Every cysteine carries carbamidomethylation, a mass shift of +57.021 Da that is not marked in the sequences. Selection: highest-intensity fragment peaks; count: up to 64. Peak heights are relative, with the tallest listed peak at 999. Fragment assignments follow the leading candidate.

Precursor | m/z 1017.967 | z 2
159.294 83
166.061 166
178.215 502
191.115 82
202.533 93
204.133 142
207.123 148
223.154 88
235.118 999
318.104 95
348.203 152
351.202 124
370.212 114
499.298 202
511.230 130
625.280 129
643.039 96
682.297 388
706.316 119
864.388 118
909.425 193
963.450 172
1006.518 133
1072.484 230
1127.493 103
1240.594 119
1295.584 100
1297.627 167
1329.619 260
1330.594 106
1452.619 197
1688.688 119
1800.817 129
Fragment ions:
m/z 204.133: y2 +GK
m/z 351.202: y3 +F
m/z 511.230: y4 +C
m/z 625.280: y5 +N
m/z 682.297: y6 +G
m/z 909.425: y8 +NI
m/z 1072.484: y9 +Y
m/z 1329.619: y12 +GTV
m/z 1800.817: y16
m/z 235.118: b2 +PH
m/z 348.203: b3 +I
m/z 706.316: b6 +END
m/z 864.388: b8 +GT
m/z 963.450: b9 +V
m/z 207.123: a2
Possible sequences:
#1 PHIENDGTVYNIGNCFGK (confident, 99%)
Modifications: only the fixed ones; Chemical formula: C88H131N25O29S; Matched intensity: 57%; Bonds covered: 11 of 17; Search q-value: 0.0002; From protein: Retinoid isomerohydrolase (RPE65, Q16518); Protein positions: 181-198; Observed mass: 2033.919 Da; Peptide ends: one end was not made by the enzyme

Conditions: Origin (species): Homo sapiens. The sample: material: retinal pigment epithelium, organelle-enriched fraction; clinical group: early AMD (Minnesota Grading System stage 2). The sample was digested using trypsin. The mass spectrometer used for acquisition was Orbitrap Fusion Lumos.